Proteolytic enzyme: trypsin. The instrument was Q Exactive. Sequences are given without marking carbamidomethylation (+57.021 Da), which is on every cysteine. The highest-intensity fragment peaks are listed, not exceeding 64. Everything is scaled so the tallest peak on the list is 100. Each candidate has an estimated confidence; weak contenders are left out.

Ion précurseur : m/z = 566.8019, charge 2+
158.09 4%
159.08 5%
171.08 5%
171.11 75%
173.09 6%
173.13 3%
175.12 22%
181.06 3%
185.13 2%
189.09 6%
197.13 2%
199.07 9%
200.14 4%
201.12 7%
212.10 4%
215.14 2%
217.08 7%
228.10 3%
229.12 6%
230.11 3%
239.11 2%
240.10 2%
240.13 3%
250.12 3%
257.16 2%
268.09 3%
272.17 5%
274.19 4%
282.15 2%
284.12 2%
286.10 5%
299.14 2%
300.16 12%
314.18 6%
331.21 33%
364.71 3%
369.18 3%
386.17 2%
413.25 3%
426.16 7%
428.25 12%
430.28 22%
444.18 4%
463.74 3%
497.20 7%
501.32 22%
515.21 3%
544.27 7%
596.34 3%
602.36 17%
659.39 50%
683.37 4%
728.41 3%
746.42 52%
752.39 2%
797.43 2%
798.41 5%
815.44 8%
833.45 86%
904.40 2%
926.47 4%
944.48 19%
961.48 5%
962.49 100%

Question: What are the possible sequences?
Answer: AVESSGTAVGVR - 99%

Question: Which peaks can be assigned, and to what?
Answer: 158.09 (y1-NH3), 159.08 (internal GT), 171.11 (b2), 173.09 (internal TA), 175.12 (y1), 189.09 (internal ES-CO), 199.07 (internal ES-H2O), 201.12 (internal VE-CO), 212.10 (internal GTA-H2O), 217.08 (internal ES), 229.12 (internal VE), 230.11 (internal GTA), 257.16 (y2-NH3), 274.19 (y2), 282.15 (b3-H2O), 300.16 (b3), 314.18 (y3-NH3), 331.21 (y3), 364.71 (y8-H2O^2+), 369.18 (b4-H2O), 413.25 (y4-NH3), 430.28 (y4), 501.32 (y5), 602.36 (y6), 659.39 (y7), 728.41 (y8-H2O), 746.42 (y8), 815.44 (y9-H2O), 833.45 (y9), 944.48 (y10-H2O), 962.49 (y10)

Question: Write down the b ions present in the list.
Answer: b2 and b3.

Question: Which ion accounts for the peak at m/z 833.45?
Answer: Ion: y9. m/z: 833.45. Corresponds to the last 9 residues (SSGTAVGVR), charge 1+.

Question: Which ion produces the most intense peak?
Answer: The peak at m/z 962.49 comes from y10, that is, the last 10 residues (ESSGTAVGVR), charge 1+.